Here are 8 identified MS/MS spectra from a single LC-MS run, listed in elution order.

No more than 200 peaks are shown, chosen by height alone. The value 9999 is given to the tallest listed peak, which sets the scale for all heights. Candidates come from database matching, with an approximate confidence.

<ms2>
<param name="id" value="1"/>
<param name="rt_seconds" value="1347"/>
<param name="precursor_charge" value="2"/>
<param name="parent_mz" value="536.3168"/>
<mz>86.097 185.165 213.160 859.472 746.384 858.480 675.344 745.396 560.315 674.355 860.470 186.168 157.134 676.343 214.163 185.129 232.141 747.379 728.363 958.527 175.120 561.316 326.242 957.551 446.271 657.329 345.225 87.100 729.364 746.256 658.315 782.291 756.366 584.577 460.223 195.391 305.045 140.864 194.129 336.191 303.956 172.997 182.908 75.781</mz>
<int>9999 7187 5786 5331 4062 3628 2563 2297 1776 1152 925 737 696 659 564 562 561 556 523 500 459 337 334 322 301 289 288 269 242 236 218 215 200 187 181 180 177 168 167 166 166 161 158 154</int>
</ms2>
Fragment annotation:
imm(L/I) 86.10
a(2) 185.17
b(2) 213.16
y(8) 859.47
y(7) 746.38
y(6) 675.34
y(5) 560.32
y(8) M+1 860.47
a(2) M+1 186.17
internal-IA-CO 157.13
y(6) M+1 676.34
b(2) M+1 214.16
internal-IA 185.13
y(2) 232.14
y(7)-H2O 728.36
y(9) 958.53
y(1) 175.12
y(5) M+1 561.32
b(3) 326.24
y(4) 446.27
y(6)-H2O 657.33
y(3) 345.23
imm(L/I) M+1 87.10
y(7)-H2O M+1 729.36
y(6)-NH3 658.32
Interpretation: IVIAN(deam)NTIGR (0.85)

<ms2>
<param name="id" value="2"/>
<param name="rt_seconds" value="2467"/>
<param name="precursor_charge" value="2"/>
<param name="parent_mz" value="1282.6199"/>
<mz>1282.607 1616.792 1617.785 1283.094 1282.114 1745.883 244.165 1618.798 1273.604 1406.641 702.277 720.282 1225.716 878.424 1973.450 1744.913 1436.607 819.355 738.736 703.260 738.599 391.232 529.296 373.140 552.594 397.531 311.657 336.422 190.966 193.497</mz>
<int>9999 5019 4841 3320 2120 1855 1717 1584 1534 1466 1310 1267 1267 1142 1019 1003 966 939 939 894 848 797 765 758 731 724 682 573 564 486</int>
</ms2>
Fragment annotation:
p^2 M+1 1282.61
y(14) 1616.79
y(14) M+1 1617.79
p^2 1282.11
y(2) 244.17
y(14) M+2 1618.80
p-NH3^2 1273.60
y(12) 1406.64
b(6)-H2O 702.28
b(6) 720.28
y(7) 878.42
b(7) 819.36
b(6)-NH3 703.26
y(3) 391.23
Interpretation: EFAENEVKPLAQDVDETEQFPK selected as M+1 (0.90)

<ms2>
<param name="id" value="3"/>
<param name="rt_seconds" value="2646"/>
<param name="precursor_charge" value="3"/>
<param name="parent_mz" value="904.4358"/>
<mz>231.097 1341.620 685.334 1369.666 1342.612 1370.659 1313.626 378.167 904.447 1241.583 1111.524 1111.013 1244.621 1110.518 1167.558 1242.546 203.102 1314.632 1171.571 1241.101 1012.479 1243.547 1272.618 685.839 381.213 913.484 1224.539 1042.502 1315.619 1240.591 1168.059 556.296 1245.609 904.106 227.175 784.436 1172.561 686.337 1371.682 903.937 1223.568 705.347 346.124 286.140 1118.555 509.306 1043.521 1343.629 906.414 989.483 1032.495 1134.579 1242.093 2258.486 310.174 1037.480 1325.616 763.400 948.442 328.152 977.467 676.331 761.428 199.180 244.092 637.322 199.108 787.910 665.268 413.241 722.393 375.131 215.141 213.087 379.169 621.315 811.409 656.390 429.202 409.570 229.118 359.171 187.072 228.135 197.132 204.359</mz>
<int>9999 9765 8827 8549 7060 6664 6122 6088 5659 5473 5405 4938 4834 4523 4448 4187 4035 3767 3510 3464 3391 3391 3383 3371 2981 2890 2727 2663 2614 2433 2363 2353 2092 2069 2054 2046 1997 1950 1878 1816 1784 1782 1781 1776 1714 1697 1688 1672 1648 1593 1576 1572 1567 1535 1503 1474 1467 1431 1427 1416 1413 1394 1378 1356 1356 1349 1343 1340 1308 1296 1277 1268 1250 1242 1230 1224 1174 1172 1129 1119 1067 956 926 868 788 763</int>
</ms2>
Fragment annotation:
b(2) 231.10
b(11) 1341.62
y(11)^2 685.33
y(11) 1369.67
b(11) M+1 1342.61
y(11) M+1 1370.66
a(11) 1313.63
b(3) 378.17
y(18)^2 M+2 1111.52
y(18)^2 M+1 1111.01
y(18)^2 1110.52
b(10) 1242.55
a(2) 203.10
a(11) M+1 1314.63
y(9) 1171.57
y(20)^2 M+1 1241.10
b(10) M+1 1243.55
y(10) 1272.62
y(11)^2 M+1 685.84
y(3) 381.21
y(7) 913.48
b(10)-H2O 1224.54
y(20)^2 1240.59
y(6) 784.44
y(11)^2 M+2 686.34
y(4) 509.31
y(2) 310.17
internal-PTE 328.15
y(11)-H2O^2 676.33
internal-PT 199.11
b(2)-H2O 213.09
b(3) M+1 379.17
Interpretation: TEFLFMDRDSVPTEEEQFKAYK selected as M+1 (0.99)

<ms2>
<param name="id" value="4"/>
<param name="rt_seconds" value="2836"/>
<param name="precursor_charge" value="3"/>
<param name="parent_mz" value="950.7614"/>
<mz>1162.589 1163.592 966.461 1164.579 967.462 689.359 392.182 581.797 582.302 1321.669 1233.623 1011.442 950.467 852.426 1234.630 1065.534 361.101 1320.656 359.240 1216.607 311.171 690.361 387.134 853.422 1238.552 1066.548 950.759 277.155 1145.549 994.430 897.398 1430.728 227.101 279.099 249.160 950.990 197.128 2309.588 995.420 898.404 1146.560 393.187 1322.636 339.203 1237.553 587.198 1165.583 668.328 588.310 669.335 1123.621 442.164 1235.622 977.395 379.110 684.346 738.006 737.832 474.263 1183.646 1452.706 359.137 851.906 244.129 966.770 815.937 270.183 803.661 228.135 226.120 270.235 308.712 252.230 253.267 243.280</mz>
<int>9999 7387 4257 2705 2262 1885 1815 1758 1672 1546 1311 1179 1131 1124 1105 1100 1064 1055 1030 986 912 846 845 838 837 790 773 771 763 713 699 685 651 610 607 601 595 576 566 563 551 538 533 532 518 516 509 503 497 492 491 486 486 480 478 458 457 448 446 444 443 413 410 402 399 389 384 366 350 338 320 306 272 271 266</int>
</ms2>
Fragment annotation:
y(10) 1162.59
y(10) M+1 1163.59
y(8) 966.46
y(8) M+1 967.46
y(6) 689.36
b(3) 392.18
y(10)^2 581.80
y(10)^2 M+1 582.30
y(12) M+1 1321.67
y(11) 1233.62
b(8) 1011.44
y(7) 852.43
y(11) M+1 1234.63
y(9) 1065.53
internal-C(cam)MS-H2O 361.10
y(12) 1320.66
y(3) 359.24
y(11)-NH3 1216.61
internal-PVN 311.17
y(6) M+1 690.36
internal-PEC(cam) 387.13
y(7) M+1 853.42
b(2) 277.16
y(10)-NH3 1145.55
b(7) 897.40
internal-PE 227.10
internal-YD 279.10
a(2) 249.16
internal-PV 197.13
b(7) M+1 898.40
y(10)-NH3 M+1 1146.56
b(3) M+1 393.19
b(5) 668.33
y(5) 588.31
b(5) M+1 669.34
internal-YDY 442.16
internal-C(cam)MS 379.11
y(4) 474.26
internal-LN 228.14
Interpretation: LYDYLNDNPEC(cam)MSAPVNYTNDIAR selected as M+2 (0.99)

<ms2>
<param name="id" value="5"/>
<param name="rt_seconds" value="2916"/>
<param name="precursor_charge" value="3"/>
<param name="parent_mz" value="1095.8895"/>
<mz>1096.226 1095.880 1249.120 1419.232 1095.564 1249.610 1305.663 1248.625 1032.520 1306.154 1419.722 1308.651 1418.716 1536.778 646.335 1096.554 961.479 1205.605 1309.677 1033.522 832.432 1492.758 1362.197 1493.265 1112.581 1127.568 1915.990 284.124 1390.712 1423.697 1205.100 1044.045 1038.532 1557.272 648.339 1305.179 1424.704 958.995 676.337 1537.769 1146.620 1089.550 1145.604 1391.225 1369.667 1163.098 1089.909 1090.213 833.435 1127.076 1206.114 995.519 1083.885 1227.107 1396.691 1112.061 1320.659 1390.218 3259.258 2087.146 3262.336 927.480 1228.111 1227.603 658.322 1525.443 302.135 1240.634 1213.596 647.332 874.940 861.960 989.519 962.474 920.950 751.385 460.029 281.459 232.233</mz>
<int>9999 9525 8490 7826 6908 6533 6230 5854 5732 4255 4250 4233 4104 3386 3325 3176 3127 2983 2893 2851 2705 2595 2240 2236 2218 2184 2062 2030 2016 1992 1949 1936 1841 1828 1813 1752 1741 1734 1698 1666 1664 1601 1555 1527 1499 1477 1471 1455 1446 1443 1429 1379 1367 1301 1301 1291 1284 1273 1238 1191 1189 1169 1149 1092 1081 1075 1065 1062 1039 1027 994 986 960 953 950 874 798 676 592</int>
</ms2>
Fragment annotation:
y(24)^2 M+1 1249.12
y(24)^2 1248.63
y(10) 1032.52
y(12) 1308.65
y(28)^2 1418.72
y(14) 1536.78
y(6) 646.34
y(9) 961.48
y(23)^2 M+1 1205.61
y(10) M+1 1033.52
y(8) 832.43
y(11)-H2O 1127.57
y(18) 1915.99
b(3)-H2O 284.12
y(27)^2 M+1 1390.71
y(13) 1423.70
y(23)^2 1205.10
a(7) 648.34
y(25)^2 1305.18
y(13) M+1 1424.70
b(7) 676.34
y(14) M+1 1537.77
p-H2O^3 1089.55
y(11) 1145.60
y(27)^2 M+2 1391.23
b(14) 1369.67
y(8) M+1 833.44
b(22)^2 1127.08
y(23)^2 M+2 1206.11
b(24)^2 1227.11
y(21)^2 1112.06
y(27)^2 1390.22
b(24)^2 M+2 1228.11
b(24)^2 M+1 1227.60
b(7)-H2O 658.32
b(3) 302.14
y(6) M+1 647.33
b(18)^2 874.94
y(9) M+1 962.47
Interpretation: ATEFGGLISGEHGIGHGKLDYLAESVGPVSMR selected as M+1 (0.99)

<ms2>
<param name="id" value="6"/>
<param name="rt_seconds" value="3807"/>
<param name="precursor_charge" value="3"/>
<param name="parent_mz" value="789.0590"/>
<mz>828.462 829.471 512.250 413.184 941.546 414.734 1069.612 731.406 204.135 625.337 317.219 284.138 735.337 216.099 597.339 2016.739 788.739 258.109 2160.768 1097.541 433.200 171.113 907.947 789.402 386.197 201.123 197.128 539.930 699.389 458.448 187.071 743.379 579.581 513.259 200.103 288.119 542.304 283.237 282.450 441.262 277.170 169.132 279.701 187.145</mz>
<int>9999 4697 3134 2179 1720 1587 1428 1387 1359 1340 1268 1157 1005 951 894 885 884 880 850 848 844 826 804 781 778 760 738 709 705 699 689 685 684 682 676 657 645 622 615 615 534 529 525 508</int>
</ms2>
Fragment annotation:
y(7) 828.46
y(7) M+1 829.47
internal-PWEV 512.25
internal-PWE 413.18
y(8) 941.55
y(7)^2 414.73
y(9) 1069.61
y(6) 731.41
y(2) 204.14
internal-PWEVL 625.34
y(3) 317.22
internal-PW 284.14
b(7) 735.34
internal-NT 216.10
y(11)-H2O^2 597.34
internal-ADA 258.11
y(20)^2 1097.54
b(2) 171.11
b(4) 386.20
internal-AD 187.07
internal-AQ 200.10
internal-TAD 288.12
Interpretation: AVNTSDFMTADAAQIPWEVLGK selected as M+1 (0.90)

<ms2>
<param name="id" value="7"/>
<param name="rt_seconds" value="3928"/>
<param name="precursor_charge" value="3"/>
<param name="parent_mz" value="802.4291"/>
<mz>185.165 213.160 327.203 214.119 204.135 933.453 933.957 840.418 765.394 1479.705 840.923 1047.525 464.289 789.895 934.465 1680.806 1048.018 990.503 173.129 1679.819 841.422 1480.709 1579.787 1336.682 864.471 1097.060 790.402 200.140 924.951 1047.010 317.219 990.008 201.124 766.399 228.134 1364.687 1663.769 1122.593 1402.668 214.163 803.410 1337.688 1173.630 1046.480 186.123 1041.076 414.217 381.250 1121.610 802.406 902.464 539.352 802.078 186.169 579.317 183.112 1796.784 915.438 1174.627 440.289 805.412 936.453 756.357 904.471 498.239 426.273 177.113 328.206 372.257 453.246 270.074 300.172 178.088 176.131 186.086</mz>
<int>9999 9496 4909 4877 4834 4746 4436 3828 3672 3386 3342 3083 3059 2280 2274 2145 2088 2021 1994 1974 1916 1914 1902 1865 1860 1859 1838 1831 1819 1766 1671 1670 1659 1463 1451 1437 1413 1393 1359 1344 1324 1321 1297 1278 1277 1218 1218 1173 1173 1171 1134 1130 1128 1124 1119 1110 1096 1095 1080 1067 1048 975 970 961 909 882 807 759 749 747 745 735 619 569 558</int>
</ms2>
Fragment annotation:
a(2) 185.17
b(2) 213.16
internal-LVN 327.20
internal-VN 214.12
y(2) 204.14
y(15)^2 933.45
y(15)^2 M+1 933.96
y(14)^2 840.42
y(6) 765.39
y(12) 1479.71
y(14)^2 M+1 840.92
y(4) 464.29
y(13)^2 789.90
y(15)^2 M+2 934.47
y(16)^2 M+1 990.50
internal-TV-CO 173.13
y(14) 1679.82
y(14)^2 M+2 841.42
y(12) M+1 1480.71
y(7) 864.47
y(13)^2 M+1 790.40
internal-NL-CO 200.14
y(15)-NH3^2 924.95
y(17)^2 1047.01
y(3) 317.22
y(16)^2 990.01
internal-TV 201.12
y(6) M+1 766.40
internal-NL 228.13
y(11) 1364.69
b(2) M+1 214.16
y(2)-H2O 186.12
internal-NLW 414.22
y(9) 1121.61
b(5) 539.35
a(2) M+1 186.17
y(5) 579.32
internal-TV-H2O 183.11
internal-LVNL 440.29
b(15)-H2O^2 904.47
b(4) 426.27
internal-LVN M+1 328.21
internal-LW 300.17
Interpretation: VLVNLWTVDNEEKVWDFIGK selected as M+1 (0.99)

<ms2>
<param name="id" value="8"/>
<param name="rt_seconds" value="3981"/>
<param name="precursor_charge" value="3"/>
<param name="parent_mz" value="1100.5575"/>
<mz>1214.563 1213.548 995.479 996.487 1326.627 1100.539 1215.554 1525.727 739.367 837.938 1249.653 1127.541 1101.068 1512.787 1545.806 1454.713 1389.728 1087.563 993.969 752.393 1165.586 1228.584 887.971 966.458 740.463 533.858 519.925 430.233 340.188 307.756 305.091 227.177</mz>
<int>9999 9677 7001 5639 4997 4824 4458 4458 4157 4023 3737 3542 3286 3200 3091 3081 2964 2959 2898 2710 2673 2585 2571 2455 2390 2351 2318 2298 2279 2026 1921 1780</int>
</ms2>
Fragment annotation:
y(11) 1213.55
y(9) 995.48
y(9) M+1 996.49
y(12) 1326.63
y(14) 1525.73
b(15)^2 837.94
b(12) 1249.65
y(13) 1454.71
y(6) 752.39
b(7) 740.46
Interpretation: KKDLAAIAMSYGYVYVAQISMGADYNQTVK selected as M+1 (0.90)

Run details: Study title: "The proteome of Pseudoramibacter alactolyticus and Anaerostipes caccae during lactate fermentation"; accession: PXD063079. Organisms in this study: Anaerostipes caccae and Pseudoramibacter alactolyticus. Experimental condition: material: cells; time: mid-exponential phase. enzyme=trypsin. Setup: Q Exactive, HCD.